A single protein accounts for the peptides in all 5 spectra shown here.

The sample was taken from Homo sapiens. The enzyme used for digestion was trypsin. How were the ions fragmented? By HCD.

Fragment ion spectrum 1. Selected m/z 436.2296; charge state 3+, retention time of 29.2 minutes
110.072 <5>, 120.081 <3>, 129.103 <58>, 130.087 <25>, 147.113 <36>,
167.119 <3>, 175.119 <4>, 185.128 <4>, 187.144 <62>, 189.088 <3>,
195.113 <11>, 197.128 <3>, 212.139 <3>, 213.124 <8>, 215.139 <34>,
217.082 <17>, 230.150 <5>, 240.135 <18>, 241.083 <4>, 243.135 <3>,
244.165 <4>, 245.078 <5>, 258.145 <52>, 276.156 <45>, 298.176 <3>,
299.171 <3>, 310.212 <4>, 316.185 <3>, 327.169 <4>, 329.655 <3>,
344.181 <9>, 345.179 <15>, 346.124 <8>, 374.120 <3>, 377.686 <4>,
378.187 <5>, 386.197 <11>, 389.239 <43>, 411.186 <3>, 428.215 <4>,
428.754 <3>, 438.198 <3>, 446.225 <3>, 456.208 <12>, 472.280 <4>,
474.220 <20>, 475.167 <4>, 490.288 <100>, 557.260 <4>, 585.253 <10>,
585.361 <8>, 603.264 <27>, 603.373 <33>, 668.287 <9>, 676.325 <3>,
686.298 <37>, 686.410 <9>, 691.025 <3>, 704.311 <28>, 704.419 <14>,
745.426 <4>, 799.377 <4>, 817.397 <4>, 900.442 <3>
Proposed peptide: KTDEETLTLQ(deam)K (0.99)
Fragment matches:
110.072 <5> unknown, 120.081 <3> unknown, 129.103 <58> y1-H2O, 130.087 <25> y1-NH3, 147.113 <36> y1,
167.119 <3> unknown, 175.119 <4> unknown, 185.128 <4> unknown, 187.144 <62> internal TL-CO, 189.088 <3> internal TD-CO,
195.113 <11> unknown, 197.128 <3> internal TL-H2O, 212.139 <3> b2-H2O, 213.124 <8> b2-NH3, 215.139 <34> internal TL,
217.082 <17> internal TD, 230.150 <5> b2, 240.135 <18> unknown, 241.083 <4> unknown, 243.135 <3> internal LQ(deam),
244.165 <4> unknown, 245.078 <5> internal DE, 258.145 <52> y2-H2O, 276.156 <45> y2, 298.176 <3> internal TLT-H2O,
299.171 <3> unknown, 310.212 <4> unknown, 316.185 <3> internal TLT, 327.169 <4> b3-H2O, 329.655 <3> unknown,
344.181 <9> internal ETL, 345.179 <15> b3, 346.124 <8> internal TDE, 374.120 <3> internal DEE, 377.686 <4> unknown,
378.187 <5> unknown, 386.197 <11> unknown, 389.239 <43> y3, 411.186 <3> unknown, 428.215 <4> unknown,
428.754 <3> unknown, 438.198 <3> unknown, 446.225 <3> a4, 456.208 <12> b4-H2O, 472.280 <4> y4-H2O,
474.220 <20> b4, 475.167 <4> internal TDEE, 490.288 <100> y4, 557.260 <4> unknown, 585.253 <10> b5-H2O,
585.361 <8> y5-H2O, 603.264 <27> b5, 603.373 <33> y5, 668.287 <9> unknown, 676.325 <3> unknown,
686.298 <37> b6-H2O, 686.410 <9> y6-H2O, 691.025 <3> unknown, 704.311 <28> b6, 704.419 <14> y6,
745.426 <4> unknown, 799.377 <4> unknown, 817.397 <4> b7, 900.442 <3> unknown

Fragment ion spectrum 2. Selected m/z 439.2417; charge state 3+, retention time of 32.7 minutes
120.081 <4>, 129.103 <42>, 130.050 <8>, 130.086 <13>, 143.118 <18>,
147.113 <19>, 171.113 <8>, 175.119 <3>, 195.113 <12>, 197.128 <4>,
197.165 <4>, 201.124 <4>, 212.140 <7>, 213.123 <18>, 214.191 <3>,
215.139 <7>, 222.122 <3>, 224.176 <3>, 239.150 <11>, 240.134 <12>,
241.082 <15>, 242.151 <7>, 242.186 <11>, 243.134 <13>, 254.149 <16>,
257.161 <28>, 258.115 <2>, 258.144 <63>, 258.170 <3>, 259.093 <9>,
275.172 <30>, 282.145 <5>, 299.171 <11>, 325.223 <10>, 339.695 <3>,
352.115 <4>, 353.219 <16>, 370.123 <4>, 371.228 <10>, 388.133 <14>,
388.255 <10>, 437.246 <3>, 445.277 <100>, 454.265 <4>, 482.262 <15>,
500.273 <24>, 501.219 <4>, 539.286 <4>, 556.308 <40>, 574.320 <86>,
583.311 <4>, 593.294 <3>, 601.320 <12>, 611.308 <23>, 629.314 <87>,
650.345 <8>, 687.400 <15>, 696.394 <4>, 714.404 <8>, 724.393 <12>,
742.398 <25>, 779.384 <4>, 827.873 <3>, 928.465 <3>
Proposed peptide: KLQ(deam)EELEGIQK (0.99)
Fragment matches:
120.081 <4> unknown, 129.103 <42> y1-H2O, 130.050 <8> unknown, 130.086 <13> y1-NH3, 143.118 <18> internal GI-CO,
147.113 <19> y1, 171.113 <8> internal GI, 175.119 <3> unknown, 195.113 <12> unknown, 197.128 <4> unknown,
197.165 <4> unknown, 201.124 <4> unknown, 212.140 <7> unknown, 213.123 <18> unknown, 214.191 <3> a2,
215.139 <7> internal LQ(deam)-CO, 222.122 <3> unknown, 224.176 <3> b2-H2O, 239.150 <11> unknown, 240.134 <12> unknown,
241.082 <15> internal Q(deam)E-H2O, 242.151 <7> internal IQ, 242.186 <11> b2, 243.134 <13> internal LQ(deam), 254.149 <16> unknown,
257.161 <28> y2-H2O, 258.115 <2> unknown, 258.144 <63> y2-NH3, 258.170 <3> unknown, 259.093 <9> internal Q(deam)E,
275.172 <30> y2, 282.145 <5> unknown, 299.171 <11> internal GIQ, 325.223 <10> unknown, 339.695 <3> unknown,
352.115 <4> unknown, 353.219 <16> b3-H2O, 370.123 <4> internal Q(deam)EE-H2O, 371.228 <10> b3, 388.133 <14> internal Q(deam)EE,
388.255 <10> y3, 437.246 <3> unknown, 445.277 <100> y4, 454.265 <4> unknown, 482.262 <15> b4-H2O,
500.273 <24> b4, 501.219 <4> internal LQ(deam)EE, 539.286 <4> unknown, 556.308 <40> y5-H2O, 574.320 <86> y5,
583.311 <4> unknown, 593.294 <3> unknown, 601.320 <12> a5, 611.308 <23> b5-H2O, 629.314 <87> b5,
650.345 <8> unknown, 687.400 <15> y6, 696.394 <4> unknown, 714.404 <8> a6, 724.393 <12> b6-H2O,
742.398 <25> b6, 779.384 <4> unknown, 827.873 <3> unknown, 928.465 <3> b8

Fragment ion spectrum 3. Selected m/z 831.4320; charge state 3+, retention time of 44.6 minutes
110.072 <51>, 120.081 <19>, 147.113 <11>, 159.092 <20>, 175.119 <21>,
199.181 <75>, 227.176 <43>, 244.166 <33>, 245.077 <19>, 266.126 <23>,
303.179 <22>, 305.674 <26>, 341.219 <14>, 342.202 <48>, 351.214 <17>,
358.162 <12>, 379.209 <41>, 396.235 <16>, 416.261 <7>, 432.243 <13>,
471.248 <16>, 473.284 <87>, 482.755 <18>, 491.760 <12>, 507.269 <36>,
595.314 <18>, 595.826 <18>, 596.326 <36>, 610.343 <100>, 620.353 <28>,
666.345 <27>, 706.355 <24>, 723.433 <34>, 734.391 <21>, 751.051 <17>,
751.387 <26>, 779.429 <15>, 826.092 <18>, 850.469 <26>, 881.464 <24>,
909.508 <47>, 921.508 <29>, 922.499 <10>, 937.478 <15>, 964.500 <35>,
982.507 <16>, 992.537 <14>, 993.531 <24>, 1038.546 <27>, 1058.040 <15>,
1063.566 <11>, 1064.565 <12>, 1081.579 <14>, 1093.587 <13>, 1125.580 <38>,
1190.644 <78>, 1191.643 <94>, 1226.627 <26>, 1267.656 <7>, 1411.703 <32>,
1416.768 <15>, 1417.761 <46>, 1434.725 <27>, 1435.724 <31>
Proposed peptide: AAVHQINFTVGQTSEWIHGIQR (0.99)
Fragment matches:
110.072 <51> imm H, 120.081 <19> imm F, 147.113 <11> unknown, 159.092 <20> imm W, 175.119 <21> y1,
199.181 <75> unknown, 227.176 <43> unknown, 244.166 <33> unknown, 245.077 <19> unknown, 266.126 <23> internal HQ,
303.179 <22> y2, 305.674 <26> y5++, 341.219 <14> unknown, 342.202 <48> unknown, 351.214 <17> a4,
358.162 <12> unknown, 379.209 <41> b4, 396.235 <16> unknown, 416.261 <7> y3, 432.243 <13> unknown,
471.248 <16> unknown, 473.284 <87> y4, 482.755 <18> b9-H2O++, 491.760 <12> b9++, 507.269 <36> b5,
595.314 <18> unknown, 595.826 <18> unknown, 596.326 <36> unknown, 610.343 <100> y5, 620.353 <28> b6,
666.345 <27> unknown, 706.355 <24> y12++, 723.433 <34> y6, 734.391 <21> b7, 751.051 <17> y19+++,
751.387 <26> y19+++ iso1, 779.429 <15> unknown, 826.092 <18> unknown, 850.469 <26> unknown, 881.464 <24> b8,
909.508 <47> y7, 921.508 <29> unknown, 922.499 <10> unknown, 937.478 <15> unknown, 964.500 <35> b9-H2O,
982.507 <16> b9, 992.537 <14> unknown, 993.531 <24> unknown, 1038.546 <27> y8, 1058.040 <15> unknown,
1063.566 <11> b10-H2O, 1064.565 <12> b10-NH3, 1081.579 <14> b10, 1093.587 <13> unknown, 1125.580 <38> y9,
1190.644 <78> unknown, 1191.643 <94> unknown, 1226.627 <26> y10, 1267.656 <7> unknown, 1411.703 <32> y12,
1416.768 <15> unknown, 1417.761 <46> unknown, 1434.725 <27> unknown, 1435.724 <31> unknown

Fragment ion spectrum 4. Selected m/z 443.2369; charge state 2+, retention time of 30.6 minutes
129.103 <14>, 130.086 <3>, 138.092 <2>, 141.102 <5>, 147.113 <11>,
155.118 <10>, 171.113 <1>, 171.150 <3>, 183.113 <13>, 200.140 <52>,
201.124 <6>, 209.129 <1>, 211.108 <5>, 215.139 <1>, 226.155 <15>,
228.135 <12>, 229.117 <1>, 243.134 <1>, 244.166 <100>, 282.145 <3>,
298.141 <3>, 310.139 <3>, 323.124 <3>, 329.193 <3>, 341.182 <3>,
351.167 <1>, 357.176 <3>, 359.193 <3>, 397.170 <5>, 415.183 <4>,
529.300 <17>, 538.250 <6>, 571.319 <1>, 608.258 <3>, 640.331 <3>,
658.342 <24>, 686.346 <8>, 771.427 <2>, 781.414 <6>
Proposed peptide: NLQ(deam)GLDPK (0.99)
Fragment matches:
129.103 <14> y1-H2O, 130.086 <3> y1-NH3, 138.092 <2> unknown, 141.102 <5> unknown, 147.113 <11> y1,
155.118 <10> unknown, 171.113 <1> internal GL, 171.150 <3> unknown, 183.113 <13> unknown, 200.140 <52> a2,
201.124 <6> internal LD-CO, 209.129 <1> unknown, 211.108 <5> b2-NH3, 215.139 <1> internal LQ(deam)-CO, 226.155 <15> y2-H2O,
228.135 <12> b2, 229.117 <1> internal LD, 243.134 <1> internal LQ(deam), 244.166 <100> y2, 282.145 <3> unknown,
298.141 <3> unknown, 310.139 <3> unknown, 323.124 <3> unknown, 329.193 <3> unknown, 341.182 <3> y3-H2O,
351.167 <1> unknown, 357.176 <3> b3, 359.193 <3> y3, 397.170 <5> b4-NH3, 415.183 <4> internal Q(deam)GLD,
529.300 <17> y5, 538.250 <6> unknown, 571.319 <1> unknown, 608.258 <3> unknown, 640.331 <3> y6-H2O,
658.342 <24> y6, 686.346 <8> unknown, 771.427 <2> y7, 781.414 <6> unknown

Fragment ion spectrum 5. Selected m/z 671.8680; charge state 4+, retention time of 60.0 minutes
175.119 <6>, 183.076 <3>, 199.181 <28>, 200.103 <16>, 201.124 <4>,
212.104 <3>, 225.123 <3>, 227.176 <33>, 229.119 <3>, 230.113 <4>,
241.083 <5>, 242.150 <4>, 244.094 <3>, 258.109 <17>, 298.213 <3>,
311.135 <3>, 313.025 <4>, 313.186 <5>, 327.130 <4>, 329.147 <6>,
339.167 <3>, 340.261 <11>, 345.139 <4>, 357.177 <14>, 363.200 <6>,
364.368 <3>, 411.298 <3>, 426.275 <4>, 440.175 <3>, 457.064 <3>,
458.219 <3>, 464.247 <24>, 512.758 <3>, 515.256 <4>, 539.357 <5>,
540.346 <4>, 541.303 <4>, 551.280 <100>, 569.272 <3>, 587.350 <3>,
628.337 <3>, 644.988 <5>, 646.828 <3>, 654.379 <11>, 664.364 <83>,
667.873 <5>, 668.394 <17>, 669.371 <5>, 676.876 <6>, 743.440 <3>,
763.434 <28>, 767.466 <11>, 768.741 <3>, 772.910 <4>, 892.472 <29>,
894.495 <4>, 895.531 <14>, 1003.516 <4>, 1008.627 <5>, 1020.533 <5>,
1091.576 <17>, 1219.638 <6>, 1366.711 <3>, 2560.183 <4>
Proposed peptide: LLLAQEVQLDQTLQAQEVLSTTSR (0.99)
Fragment matches:
175.119 <6> y1, 183.076 <3> unknown, 199.181 <28> a2, 200.103 <16> internal AQ, 201.124 <4> internal LS,
212.104 <3> internal QT-H2O, 225.123 <3> unknown, 227.176 <33> b2, 229.119 <3> internal EV, 230.113 <4> internal QT,
241.083 <5> unknown, 242.150 <4> internal QL, 244.094 <3> internal DQ, 258.109 <17> internal QE, 298.213 <3> internal LLA,
311.135 <3> internal AQE-H2O, 313.025 <4> unknown, 313.186 <5> internal LAQ, 327.130 <4> internal DQT-H2O, 329.147 <6> internal AQE,
339.167 <3> internal QEV-H2O, 340.261 <11> b3, 345.139 <4> internal DQT, 357.177 <14> internal QEV, 363.200 <6> y3,
364.368 <3> unknown, 411.298 <3> b4, 426.275 <4> internal LLAQ, 440.175 <3> unknown, 457.064 <3> unknown,
458.219 <3> unknown, 464.247 <24> y4, 512.758 <3> unknown, 515.256 <4> unknown, 539.357 <5> b5,
540.346 <4> unknown, 541.303 <4> unknown, 551.280 <100> y5, 569.272 <3> unknown, 587.350 <3> unknown,
628.337 <3> unknown, 644.988 <5> unknown, 646.828 <3> unknown, 654.379 <11> unknown, 664.364 <83> y6,
667.873 <5> unknown, 668.394 <17> b6, 669.371 <5> unknown, 676.876 <6> unknown, 743.440 <3> unknown,
763.434 <28> y7, 767.466 <11> b7, 768.741 <3> unknown, 772.910 <4> y14-NH3++, 892.472 <29> y8,
894.495 <4> unknown, 895.531 <14> b8, 1003.516 <4> y9-NH3, 1008.627 <5> unknown, 1020.533 <5> y9,
1091.576 <17> y10, 1219.638 <6> y11, 1366.711 <3> unknown, 2560.183 <4> unknown

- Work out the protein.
  Scavenger receptor class A member 3 (SCARA3, Q6AZY7).

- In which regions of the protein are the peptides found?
  NLQGLDPK (104-111), KLQEELEGIQK (131-141), LLLAQEVQLDQTLQAQEVLSTTSR (142-165), AAVHQINFTVGQTSEWIHGIQR (218-239), KTDEETLTLQK (240-250).

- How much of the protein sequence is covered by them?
  Sequence coverage: 76/606 residues, 13%.